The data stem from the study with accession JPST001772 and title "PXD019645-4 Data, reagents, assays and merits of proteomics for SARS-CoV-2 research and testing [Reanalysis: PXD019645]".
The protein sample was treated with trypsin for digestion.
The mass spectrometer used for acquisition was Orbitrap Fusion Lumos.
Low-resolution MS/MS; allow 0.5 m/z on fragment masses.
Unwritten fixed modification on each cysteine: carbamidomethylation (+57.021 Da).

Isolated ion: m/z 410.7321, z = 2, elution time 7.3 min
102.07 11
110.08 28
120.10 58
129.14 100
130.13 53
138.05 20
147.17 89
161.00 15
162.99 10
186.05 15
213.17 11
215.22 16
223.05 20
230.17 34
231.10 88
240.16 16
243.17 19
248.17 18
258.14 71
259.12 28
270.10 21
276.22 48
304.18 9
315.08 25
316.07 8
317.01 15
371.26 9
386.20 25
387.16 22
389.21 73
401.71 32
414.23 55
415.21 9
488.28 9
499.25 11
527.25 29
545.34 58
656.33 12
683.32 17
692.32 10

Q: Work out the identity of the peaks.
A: 147.17 is y1 | 389.21 is y3 | 488.28 is y4 | 545.34 is y5 | 692.32 is y6 | 129.14 is y1-H2O | 371.26 is y3-H2O | 258.14 is b2-H2O | 414.23 is b4-H2O | 656.33 is b6-H2O | 248.17 is a2 | 276.22 is y2 or b2 | 401.71 is p-H2O 2+ | 120.10 is immonium F

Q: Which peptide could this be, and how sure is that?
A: QFGVLEK
Match confidence: confident

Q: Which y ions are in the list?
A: y1, y3, y4, y5 and y6.

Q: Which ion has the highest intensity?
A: m/z 129.14 is due to y1-H2O, that is, the last residue (K), charge 1+ after loss of water.